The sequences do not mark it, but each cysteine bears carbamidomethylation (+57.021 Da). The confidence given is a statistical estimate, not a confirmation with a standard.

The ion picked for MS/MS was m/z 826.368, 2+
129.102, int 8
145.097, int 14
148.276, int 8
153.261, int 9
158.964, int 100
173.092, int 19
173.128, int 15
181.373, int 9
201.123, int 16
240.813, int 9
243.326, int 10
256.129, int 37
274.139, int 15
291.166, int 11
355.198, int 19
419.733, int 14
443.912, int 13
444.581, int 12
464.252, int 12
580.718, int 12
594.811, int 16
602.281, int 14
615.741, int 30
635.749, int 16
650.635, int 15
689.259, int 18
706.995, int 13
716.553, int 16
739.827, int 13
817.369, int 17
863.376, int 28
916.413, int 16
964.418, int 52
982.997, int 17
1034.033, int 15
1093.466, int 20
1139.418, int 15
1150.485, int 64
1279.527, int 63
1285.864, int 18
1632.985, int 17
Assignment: TATVEGETAEDEQSGK, near certain, 99%
Mods: none; Formula: C65H106N18O32; Calculated monoisotopic mass: 1650.7221 Da; Cleavages seen: 8 of 15; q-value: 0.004; Neutral mass: 1650.721 Da; Stretches of unproven order: T1-A2, A9-Q13, S14-K16
Assignments:
y3 291.166
y8 863.376
y9 964.418
y10 1093.466
y11 1150.485
y12 1279.527
b2 173.092
b3 274.139
y1-18 129.102
b3-18 256.129
b4-18 355.198
a2 145.097
precursor-18^2+ 817.369
int(TV-28) 173.128
int(TV) 201.123

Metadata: The protein sample was treated with trypsin for digestion. Source instrument: Q Exactive HF.